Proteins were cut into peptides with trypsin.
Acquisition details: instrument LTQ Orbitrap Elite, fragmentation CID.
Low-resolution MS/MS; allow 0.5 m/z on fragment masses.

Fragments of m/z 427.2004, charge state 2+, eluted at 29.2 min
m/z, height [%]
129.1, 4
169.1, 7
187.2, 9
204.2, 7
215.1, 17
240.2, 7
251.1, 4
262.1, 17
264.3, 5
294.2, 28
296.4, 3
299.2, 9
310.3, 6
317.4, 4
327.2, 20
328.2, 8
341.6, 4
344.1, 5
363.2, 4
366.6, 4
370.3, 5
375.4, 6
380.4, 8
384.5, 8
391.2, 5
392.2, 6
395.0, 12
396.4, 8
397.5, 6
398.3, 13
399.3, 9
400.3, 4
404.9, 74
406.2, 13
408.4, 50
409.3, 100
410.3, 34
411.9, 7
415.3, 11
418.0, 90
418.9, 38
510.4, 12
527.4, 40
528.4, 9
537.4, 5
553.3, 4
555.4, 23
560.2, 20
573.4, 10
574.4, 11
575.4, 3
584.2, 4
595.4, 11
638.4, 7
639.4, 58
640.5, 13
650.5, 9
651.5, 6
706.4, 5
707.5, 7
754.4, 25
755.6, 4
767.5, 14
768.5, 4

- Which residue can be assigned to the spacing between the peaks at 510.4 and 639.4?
  Taking the difference yields 129.0, in agreement with glutamate (E), residue mass 129.0.

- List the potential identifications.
    VDETDFK: 99%

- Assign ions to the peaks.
  129.1	y1-H2O
187.2	a2
215.1	b2
294.2	y2
327.2	b3-NH3
344.1	b3
391.2	y3-H2O
392.2	y3-NH3
409.3	y3
410.3	y3 13C
418.0	p-H2O^2
510.4	y4
560.2	b5
639.4	y5
640.5	y5 13C
707.5	b6
754.4	y6
755.6	y6 13C

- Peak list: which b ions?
  b2, b3, b5 and b6.

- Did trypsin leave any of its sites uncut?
  The peptide contains none.

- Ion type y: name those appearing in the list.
  y2, y3, y4, y5 and y6.